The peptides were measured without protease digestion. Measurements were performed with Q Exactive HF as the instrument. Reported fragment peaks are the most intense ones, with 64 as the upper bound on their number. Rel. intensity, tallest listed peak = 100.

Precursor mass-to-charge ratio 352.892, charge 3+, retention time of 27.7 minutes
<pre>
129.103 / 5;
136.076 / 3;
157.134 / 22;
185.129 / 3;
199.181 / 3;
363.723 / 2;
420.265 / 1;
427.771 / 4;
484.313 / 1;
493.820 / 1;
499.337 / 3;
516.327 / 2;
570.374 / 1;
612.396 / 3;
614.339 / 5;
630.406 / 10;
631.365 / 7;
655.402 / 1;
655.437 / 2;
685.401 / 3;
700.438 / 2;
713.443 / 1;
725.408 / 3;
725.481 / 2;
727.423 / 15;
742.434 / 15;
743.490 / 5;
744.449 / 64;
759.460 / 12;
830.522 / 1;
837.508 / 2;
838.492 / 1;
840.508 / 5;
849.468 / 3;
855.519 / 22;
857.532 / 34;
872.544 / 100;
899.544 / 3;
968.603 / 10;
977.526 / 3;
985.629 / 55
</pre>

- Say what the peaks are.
  872.544 (y_7); 985.629 (y_8); 855.519 (y_7-NH3); 157.134 (a_2); 742.434 (y_6-NH3); 759.460 (y_6); 968.603 (y_8-NH3); 129.103 (y_1-H2O); 427.771 (y_7-H2O^2); 185.129 (b_2); 516.327 (y_4); 655.402 (y_5-NH3); 484.313 (y_8-H2O^2)

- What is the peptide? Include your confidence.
  ALLSRVRNK (99%)